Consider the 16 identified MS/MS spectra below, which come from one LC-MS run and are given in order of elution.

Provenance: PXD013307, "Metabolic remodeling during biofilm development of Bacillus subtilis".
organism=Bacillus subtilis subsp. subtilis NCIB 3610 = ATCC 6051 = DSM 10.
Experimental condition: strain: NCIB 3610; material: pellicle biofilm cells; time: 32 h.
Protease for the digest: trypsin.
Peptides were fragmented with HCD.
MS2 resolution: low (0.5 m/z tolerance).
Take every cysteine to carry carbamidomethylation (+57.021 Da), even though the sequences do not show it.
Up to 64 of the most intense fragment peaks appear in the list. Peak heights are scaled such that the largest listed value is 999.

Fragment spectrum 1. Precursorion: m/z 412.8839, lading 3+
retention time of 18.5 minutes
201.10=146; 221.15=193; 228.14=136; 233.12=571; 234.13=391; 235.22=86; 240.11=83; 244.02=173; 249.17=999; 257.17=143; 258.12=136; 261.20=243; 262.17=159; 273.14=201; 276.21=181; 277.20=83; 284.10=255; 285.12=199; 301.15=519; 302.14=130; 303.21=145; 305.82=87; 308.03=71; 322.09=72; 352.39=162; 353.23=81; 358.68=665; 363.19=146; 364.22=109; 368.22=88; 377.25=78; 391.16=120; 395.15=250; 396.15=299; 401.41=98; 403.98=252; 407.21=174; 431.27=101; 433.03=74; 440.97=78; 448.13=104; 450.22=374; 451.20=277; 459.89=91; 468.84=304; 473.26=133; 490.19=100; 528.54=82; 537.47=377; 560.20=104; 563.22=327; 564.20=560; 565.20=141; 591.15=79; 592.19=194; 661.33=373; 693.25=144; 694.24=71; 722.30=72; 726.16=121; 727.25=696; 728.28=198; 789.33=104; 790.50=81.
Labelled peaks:
358.68,y9+++
301.15,b2
537.47,y9++
661.33,y6
468.84,y8++
403.98,b6++
273.14,a2
407.21,p-H2O+++
303.21,y3
228.14,y2-H2O
560.20,y5
448.13,b3
431.27,y4
322.09,y6-H2O++
Rank 1: YHFKTEQGVK [almost certain, 99%]
Molecular formula: C57H85N15O16
Matched intensity: 27%
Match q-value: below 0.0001

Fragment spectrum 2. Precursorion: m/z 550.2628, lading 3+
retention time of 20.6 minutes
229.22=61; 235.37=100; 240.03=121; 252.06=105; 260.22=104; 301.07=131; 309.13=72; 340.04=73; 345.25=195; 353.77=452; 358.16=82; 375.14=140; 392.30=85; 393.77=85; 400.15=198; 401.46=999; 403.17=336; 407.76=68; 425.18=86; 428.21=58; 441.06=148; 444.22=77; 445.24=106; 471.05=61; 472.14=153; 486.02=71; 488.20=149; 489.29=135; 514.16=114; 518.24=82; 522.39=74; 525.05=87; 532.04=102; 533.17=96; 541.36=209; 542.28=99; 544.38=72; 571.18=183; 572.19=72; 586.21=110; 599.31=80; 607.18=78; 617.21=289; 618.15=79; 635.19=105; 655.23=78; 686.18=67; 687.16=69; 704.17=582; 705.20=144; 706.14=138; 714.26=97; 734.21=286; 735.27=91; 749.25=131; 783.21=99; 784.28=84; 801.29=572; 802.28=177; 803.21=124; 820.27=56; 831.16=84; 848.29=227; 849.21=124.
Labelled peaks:
401.46,y7++
704.17,y6
801.29,y7
617.21,y5
734.21,b6
848.29,b7
400.15,b3
571.18,b5
802.28,y7 iso1
488.20,y4
705.20,y6 iso1
849.21,b7 iso1
514.16,b4
260.22,y2
735.27,b6 iso1
599.31,y5-H2O
618.15,y5 iso1
309.13,y5++
Rank 1: VYHNGYNPSENNIK [almost certain, 99%]
Molecular formula: C72H105N21O24
Matched intensity: 47%
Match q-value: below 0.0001

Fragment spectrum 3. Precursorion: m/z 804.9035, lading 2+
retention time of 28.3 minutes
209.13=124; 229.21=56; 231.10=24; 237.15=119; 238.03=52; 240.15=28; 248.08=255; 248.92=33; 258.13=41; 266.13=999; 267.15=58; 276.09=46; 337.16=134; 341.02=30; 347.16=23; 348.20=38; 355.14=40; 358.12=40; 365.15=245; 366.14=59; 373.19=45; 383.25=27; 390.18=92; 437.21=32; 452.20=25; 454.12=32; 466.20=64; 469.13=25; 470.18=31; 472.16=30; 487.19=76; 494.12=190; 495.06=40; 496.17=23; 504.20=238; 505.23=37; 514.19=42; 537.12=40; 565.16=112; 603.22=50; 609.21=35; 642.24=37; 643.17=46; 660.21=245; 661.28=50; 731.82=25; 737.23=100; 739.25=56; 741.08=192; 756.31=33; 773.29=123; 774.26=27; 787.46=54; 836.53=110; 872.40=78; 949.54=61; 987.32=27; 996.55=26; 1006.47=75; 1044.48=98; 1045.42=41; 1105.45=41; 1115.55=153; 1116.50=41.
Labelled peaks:
266.13,b3
248.08,b3-H2O
365.15,b4
660.21,y6
504.20,y4
741.08,y14++
494.12,b5
1115.55,y11
337.16,a4
773.29,y7
565.16,b6
836.53,b9
737.23,b8
1044.48,y10
390.18,y3
872.40,y8
487.19,y4-NH3
1006.47,b11
466.20,a5
949.54,b10
366.14,b4 iso1
661.28,y6 iso1
603.22,y5
276.09,y2
643.17,y6-NH3
373.19,y3-NH3
258.13,y2-H2O
1105.45,b12
1116.50,y11 iso1
1045.42,y10 iso1
495.06,b5 iso1
505.23,y4 iso1
642.24,y6-H2O
756.31,y7-NH3
774.26,y7 iso1
347.16,b4-H2O
Rank 1: GAHVEAGDVLGVNNEK [almost certain, 99%]
Molecular formula: C67H109N21O25
Matched intensity: 79%
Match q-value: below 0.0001

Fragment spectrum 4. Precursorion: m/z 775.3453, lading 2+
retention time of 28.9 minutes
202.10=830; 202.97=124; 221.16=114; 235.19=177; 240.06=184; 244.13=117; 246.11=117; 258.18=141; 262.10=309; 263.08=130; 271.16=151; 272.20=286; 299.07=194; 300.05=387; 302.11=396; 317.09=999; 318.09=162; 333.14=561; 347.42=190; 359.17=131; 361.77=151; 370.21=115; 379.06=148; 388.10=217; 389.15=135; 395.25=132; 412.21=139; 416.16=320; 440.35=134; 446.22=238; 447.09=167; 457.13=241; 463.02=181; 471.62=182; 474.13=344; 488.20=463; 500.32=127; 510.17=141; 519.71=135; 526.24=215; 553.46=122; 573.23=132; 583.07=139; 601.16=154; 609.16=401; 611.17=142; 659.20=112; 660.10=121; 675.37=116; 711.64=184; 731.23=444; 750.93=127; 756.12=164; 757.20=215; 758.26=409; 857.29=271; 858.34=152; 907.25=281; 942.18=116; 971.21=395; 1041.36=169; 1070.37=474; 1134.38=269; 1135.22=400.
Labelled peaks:
317.09,b3
202.10,b2
333.14,y3
609.16,y5
300.05,b3-NH3
416.16,b4
262.10,y2
857.29,y7
1134.38,y9
446.22,y4
388.10,a4
299.07,b3-H2O
858.34,y7 iso1
244.13,y2-H2O
Rank 1: NSDVYNTM(+15.99)YIADK [almost certain, 99%]
Molecular formula: C66H100N16O25S
Matched intensity: 35%
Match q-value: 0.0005

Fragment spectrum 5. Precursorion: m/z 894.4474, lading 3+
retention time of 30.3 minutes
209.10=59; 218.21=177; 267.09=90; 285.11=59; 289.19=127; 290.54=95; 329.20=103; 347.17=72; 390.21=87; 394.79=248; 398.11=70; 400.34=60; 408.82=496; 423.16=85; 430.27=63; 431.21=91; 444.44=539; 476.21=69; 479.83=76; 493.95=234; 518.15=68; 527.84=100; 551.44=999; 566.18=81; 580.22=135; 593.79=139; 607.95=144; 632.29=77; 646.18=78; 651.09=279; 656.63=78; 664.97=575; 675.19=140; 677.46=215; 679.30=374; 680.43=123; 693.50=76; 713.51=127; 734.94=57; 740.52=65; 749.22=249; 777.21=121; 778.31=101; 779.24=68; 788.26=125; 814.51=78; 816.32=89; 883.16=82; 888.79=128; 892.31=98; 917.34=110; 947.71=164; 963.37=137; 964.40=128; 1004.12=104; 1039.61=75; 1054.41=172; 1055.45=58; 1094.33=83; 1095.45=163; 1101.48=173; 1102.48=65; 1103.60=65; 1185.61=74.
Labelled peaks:
551.44,b10++
664.97,b12++
444.44,b8++
408.82,b7++
679.30,b6
749.22,b14++
394.79,y7++
493.95,b9++
677.46,y12++
218.21,y2
1101.48,b10
1054.41,y9
947.71,b17++
607.95,b11++
675.19,y6
580.22,b5
713.51,b13++
788.26,y7
680.43,b6 iso1
917.34,y8
1004.12,b18++
527.84,y9++ or y14+++
290.54,b5++
816.32,b7
883.16,b16++
566.18,y15+++
814.51,b15++
1039.61,b19++
1185.61,y10
347.17,y3
476.21,y4
1102.48,b10 iso1
1103.60,b20++
1055.45,y9 iso1
Rank 1: RTNAHVHAVDINPAMHEIAQEEAK [almost certain, 99%]
Molecular formula: C113H181N37O37S
Matched intensity: 69%
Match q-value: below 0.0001

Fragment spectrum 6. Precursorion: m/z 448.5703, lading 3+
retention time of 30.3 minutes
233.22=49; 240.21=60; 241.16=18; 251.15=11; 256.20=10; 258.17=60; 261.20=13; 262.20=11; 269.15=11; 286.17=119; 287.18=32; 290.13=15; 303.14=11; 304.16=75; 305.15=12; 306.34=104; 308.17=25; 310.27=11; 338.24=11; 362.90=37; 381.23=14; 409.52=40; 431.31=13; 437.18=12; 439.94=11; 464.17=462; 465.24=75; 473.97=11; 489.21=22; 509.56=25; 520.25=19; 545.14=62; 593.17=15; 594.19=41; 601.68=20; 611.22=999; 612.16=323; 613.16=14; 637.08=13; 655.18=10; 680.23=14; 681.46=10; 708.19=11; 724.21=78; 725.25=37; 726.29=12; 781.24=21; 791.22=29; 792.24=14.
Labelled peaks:
409.52,y7++
Rank 1: AAIAAEHALDAYK [highly likely, 90%]
Molecular formula: C60H94N16O19
Matched intensity: 1%
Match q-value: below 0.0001

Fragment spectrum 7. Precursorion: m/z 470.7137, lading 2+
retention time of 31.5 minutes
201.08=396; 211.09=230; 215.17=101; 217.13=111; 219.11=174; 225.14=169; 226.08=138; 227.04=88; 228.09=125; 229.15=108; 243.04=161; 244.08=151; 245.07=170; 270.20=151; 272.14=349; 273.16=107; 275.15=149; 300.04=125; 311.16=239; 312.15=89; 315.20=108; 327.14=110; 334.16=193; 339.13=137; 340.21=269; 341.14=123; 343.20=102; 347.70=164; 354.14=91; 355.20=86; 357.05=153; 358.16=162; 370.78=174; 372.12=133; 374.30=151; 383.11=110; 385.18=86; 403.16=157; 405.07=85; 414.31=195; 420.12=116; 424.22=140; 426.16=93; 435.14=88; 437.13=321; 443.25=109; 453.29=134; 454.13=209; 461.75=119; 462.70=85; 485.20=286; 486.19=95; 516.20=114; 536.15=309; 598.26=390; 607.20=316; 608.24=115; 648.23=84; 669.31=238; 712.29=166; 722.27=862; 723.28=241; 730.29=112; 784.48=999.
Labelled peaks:
722.27,y6
201.08,b2-H2O
437.13,y3
607.20,y5
536.15,y4
723.28,y6 iso1
334.16,b3
219.11,b2
461.75,p-H2O++
608.24,y5 iso1
405.07,b4
Rank 1: SMDAVFDR [almost certain, 98%]
Molecular formula: C39H61N11O14S
Matched intensity: 26%
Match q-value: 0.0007

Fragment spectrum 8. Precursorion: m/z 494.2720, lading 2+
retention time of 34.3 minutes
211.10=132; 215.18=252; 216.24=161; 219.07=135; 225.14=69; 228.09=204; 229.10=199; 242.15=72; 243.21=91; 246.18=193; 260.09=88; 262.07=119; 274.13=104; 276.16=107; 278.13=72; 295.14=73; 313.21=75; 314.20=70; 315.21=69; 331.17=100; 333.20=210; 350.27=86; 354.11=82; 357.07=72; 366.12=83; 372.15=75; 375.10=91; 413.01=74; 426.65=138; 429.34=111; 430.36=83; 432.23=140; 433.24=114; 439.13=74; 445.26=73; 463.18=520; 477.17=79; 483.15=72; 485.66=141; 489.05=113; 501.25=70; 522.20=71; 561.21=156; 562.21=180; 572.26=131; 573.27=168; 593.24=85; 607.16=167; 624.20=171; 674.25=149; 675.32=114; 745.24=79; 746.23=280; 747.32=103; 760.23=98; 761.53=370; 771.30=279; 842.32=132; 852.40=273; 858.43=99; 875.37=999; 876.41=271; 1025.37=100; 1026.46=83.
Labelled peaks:
215.18,a2
561.21,y5
674.25,y6
432.23,y4
262.07,y2
858.43,y8
243.21,b2
375.10,y3
745.24,y7
357.07,y3-H2O
225.14,b2-H2O
Rank 1: EIALEGIDK [highly likely, 90%]
Molecular formula: C43H74N10O16
Matched intensity: 14%
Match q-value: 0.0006

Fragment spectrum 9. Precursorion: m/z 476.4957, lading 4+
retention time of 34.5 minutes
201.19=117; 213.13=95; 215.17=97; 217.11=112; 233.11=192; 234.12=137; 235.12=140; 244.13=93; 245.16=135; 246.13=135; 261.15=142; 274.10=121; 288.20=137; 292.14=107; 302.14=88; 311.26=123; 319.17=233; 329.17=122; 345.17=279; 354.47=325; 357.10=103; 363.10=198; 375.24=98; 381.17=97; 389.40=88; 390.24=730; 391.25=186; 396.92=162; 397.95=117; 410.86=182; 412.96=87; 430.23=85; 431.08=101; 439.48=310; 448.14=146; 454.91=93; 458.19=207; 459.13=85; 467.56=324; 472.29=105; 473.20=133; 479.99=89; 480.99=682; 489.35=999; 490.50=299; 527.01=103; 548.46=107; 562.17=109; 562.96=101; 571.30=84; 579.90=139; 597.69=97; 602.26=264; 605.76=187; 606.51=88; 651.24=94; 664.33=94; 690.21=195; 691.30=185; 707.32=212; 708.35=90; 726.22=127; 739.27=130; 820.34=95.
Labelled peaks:
489.35,y5
390.24,y4
480.99,b9-H2O++
354.47,b6++
439.48,b8++
490.50,y5 iso1
319.17,y3
707.32,b6
391.25,y4 iso1
410.86,b7++
651.24,b11++
708.35,b6 iso1
302.14,y3-NH3 or y6++
571.30,b10++
Rank 1: RAHDLNIGTYCIVASGR [almost certain, 99%]
Molecular formula: C80H131N27O25S
Matched intensity: 41%
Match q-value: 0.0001

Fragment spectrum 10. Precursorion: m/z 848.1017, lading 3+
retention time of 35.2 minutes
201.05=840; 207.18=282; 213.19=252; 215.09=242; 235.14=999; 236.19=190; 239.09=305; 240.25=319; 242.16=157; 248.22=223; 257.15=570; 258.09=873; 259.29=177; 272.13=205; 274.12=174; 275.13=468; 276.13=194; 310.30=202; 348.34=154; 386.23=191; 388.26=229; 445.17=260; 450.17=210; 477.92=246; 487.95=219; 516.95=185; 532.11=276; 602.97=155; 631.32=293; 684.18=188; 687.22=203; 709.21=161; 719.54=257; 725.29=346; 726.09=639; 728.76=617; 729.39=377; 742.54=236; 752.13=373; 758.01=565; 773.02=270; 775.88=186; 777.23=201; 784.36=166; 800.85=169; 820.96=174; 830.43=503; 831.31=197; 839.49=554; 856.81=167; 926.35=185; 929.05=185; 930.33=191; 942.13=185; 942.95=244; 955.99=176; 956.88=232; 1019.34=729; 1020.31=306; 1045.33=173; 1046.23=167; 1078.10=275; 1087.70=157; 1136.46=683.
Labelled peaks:
258.09,y2-NH3
201.05,b2
1019.34,y19++
1136.46,y21++
257.15,y2-H2O
758.01,y21+++
275.13,y2
725.29,y20+++
631.32,y6
532.11,y5
1078.10,b21++
445.17,y4
956.88,b18++
388.26,y3
272.13,b3
709.21,b14++
1087.70,y20++
Rank 1: SLAPHGGTLVNRVDESYDVSGIQK [highly likely, 90%]
Molecular formula: C109H176N32O38
Matched intensity: 37%
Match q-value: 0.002

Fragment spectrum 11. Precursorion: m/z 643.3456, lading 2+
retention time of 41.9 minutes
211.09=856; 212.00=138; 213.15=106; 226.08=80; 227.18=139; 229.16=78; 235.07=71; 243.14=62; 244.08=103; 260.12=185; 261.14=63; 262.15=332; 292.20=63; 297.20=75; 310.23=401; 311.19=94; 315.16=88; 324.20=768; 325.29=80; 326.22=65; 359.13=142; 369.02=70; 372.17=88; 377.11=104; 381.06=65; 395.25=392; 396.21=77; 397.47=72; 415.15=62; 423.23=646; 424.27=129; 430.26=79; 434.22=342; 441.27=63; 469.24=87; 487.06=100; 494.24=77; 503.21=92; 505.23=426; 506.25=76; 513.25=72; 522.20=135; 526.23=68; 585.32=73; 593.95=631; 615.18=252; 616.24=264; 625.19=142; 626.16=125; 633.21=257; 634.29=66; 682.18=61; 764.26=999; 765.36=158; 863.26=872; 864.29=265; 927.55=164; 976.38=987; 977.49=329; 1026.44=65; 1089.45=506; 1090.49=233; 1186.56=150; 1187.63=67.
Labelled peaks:
764.26,y7
976.38,y9
863.26,y8
423.23,b4
593.95,y11++
1089.45,y10
505.23,y5
310.23,b3
395.25,a4
434.22,y4
262.15,y2
977.49,y9 iso1
864.29,y8 iso1
616.24,y6-NH3
633.21,y6
615.18,y6-H2O
1090.49,y10 iso1
765.36,y7 iso1
1186.56,y11
359.13,y3-H2O
522.20,b5
424.27,b4 iso1
377.11,y3
244.08,y2-H2O
487.06,y5-H2O
494.24,a5
506.25,y5 iso1
1187.63,y11 iso1
292.20,b3-H2O
Rank 1: VPLLVMQAGDDK [almost certain, 99%]
Molecular formula: C56H96N14O18S
Matched intensity: 68%
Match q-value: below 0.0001

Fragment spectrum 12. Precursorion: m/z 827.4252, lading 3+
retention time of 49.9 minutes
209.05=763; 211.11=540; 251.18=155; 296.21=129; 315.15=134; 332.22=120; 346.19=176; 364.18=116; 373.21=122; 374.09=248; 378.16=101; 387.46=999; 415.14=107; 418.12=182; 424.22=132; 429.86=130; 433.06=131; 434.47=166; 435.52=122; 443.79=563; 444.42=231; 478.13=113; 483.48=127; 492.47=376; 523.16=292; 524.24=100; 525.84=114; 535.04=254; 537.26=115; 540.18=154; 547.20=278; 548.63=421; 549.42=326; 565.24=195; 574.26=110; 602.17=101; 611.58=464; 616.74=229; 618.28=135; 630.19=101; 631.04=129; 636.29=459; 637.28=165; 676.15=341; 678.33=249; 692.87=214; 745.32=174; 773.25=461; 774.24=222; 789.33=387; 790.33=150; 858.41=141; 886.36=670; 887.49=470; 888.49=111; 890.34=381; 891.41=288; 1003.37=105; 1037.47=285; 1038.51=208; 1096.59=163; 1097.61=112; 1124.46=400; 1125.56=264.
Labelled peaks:
387.46,b7++
209.05,b2
886.36,b8
443.79,b8++
887.49,b8 iso1
611.58,y10++
773.25,b7
636.29,b6
548.63,b10++
1124.46,y9
789.33,y6
890.34,y7
492.47,b9++
676.15,y5
523.16,b5
1037.47,y8
547.20,y4
1125.56,y9 iso1
774.24,b7 iso1
692.87,y11++
1038.51,y8 iso1
418.12,y3
745.32,a7
637.28,b6 iso1
1096.59,b10
790.33,y6 iso1
858.41,a8
618.28,b6-H2O
424.22,b4
1097.61,b10 iso1
524.24,b5 iso1
Rank 1: AHSQVLHLPLYPSFTLEEQDR [almost certain, 99%]
Molecular formula: C112H170N30O34
Matched intensity: 65%
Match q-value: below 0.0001

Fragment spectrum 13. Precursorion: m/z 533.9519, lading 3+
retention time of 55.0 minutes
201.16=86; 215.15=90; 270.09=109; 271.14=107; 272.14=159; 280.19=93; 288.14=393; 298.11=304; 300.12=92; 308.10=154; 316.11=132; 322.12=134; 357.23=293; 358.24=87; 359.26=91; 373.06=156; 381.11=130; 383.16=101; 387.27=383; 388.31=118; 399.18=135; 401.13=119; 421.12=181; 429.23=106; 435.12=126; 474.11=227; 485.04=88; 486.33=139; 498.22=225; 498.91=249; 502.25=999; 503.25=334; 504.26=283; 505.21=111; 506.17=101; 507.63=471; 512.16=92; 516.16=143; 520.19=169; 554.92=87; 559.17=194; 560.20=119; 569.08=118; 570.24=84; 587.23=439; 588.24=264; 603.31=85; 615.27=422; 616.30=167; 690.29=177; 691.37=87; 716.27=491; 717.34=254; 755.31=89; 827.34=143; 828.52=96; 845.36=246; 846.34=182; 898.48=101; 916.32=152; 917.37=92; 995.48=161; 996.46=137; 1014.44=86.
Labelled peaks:
502.25,y4
716.27,y6
507.63,y9++
587.23,b5
615.27,y5
288.14,y2
387.27,y3
503.25,y4 iso1
717.34,y6 iso1
845.36,y7
474.11,b4
616.30,y5 iso1
308.10,y5++
388.31,y3 iso1
270.09,b3-H2O or y2-H2O
755.31,b7
Rank 1: TGEWLPAETLDVIR [almost certain, 99%]
Molecular formula: C72H114N18O23
Matched intensity: 44%
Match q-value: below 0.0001

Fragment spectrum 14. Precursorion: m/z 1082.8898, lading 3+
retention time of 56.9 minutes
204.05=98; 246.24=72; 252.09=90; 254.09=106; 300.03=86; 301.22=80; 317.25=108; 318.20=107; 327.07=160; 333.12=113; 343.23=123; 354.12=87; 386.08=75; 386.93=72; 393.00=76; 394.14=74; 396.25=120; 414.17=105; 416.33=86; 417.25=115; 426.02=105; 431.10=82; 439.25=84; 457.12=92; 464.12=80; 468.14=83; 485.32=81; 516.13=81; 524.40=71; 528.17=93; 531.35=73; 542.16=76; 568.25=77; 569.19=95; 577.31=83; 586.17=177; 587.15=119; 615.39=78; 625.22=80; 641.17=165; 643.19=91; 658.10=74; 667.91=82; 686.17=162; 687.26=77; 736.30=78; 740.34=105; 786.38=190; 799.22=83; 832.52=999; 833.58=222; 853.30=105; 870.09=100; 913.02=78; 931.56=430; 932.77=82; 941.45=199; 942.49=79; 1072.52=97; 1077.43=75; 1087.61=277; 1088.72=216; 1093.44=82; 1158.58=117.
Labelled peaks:
832.52,y8
931.56,y9
1087.61,y11
833.58,y8 iso1
1088.72,y11 iso1
941.45,b10
786.38,y17++
586.17,b6
343.23,b4
1158.58,y12 or b25++
317.25,y3
853.30,b9-NH3
1072.52,b11
569.19,b6-NH3
457.12,b5
439.25,b5-H2O
577.31,y5
799.22,b8
464.12,y4
942.49,b10 iso1
568.25,b6-H2O
246.24,y2
Rank 1: AVATNEVNAAMGTICATPTAGSAGVVPGTLFAVK [almost certain, 99%]
Molecular formula: C140H232N38O46S2
Matched intensity: 51%
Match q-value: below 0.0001

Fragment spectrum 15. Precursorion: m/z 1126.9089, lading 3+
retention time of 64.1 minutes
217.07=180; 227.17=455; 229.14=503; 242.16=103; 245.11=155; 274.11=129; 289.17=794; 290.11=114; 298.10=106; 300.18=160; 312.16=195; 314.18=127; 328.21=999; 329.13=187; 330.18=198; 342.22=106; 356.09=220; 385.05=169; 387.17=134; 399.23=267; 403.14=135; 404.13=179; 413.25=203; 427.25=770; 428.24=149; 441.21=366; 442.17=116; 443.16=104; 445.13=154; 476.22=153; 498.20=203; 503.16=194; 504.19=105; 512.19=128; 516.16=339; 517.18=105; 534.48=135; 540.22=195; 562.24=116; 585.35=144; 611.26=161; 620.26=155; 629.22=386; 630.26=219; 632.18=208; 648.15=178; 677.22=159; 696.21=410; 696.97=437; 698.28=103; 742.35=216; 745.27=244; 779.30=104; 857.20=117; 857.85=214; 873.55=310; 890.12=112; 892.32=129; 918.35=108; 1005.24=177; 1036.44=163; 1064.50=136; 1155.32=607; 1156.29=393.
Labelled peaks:
289.17,y2
1155.32,y20++
227.17,b2
629.22,b6
873.55,y7
745.27,y6
742.35,b7
632.18,y5
413.25,b4
503.16,y4
404.13,y3
1036.44,y8
611.26,b6-H2O
387.17,y3-NH3
298.10,b3
Rank 1: ILADSEIQSLGPFFLDAGIPEEYKLEVDNR [almost certain, 99%]
Molecular formula: C153H236N36O50
Matched intensity: 30%
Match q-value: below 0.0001

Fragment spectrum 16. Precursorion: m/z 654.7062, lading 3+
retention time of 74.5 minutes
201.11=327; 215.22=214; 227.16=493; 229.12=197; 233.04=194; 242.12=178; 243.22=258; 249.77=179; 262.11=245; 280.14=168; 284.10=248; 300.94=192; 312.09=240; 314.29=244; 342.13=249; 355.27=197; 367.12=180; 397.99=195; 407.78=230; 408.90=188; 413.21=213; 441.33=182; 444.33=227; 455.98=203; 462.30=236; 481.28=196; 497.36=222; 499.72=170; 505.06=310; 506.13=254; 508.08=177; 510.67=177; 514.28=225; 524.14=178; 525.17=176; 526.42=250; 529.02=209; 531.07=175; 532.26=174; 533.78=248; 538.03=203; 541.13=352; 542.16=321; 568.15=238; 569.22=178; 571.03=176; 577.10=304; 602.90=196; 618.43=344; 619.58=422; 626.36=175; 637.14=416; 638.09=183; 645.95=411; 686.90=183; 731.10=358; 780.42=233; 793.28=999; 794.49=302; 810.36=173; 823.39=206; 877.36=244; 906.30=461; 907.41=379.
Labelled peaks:
793.28,y7
227.16,b2
906.30,y8
577.10,y5
262.11,y2
462.30,y4
780.42,b7
529.02,b9++
Rank 1: LLIVPMLYLISEDTVSR [almost certain, 98%]
Molecular formula: C90H152N20O26S
Matched intensity: 20%
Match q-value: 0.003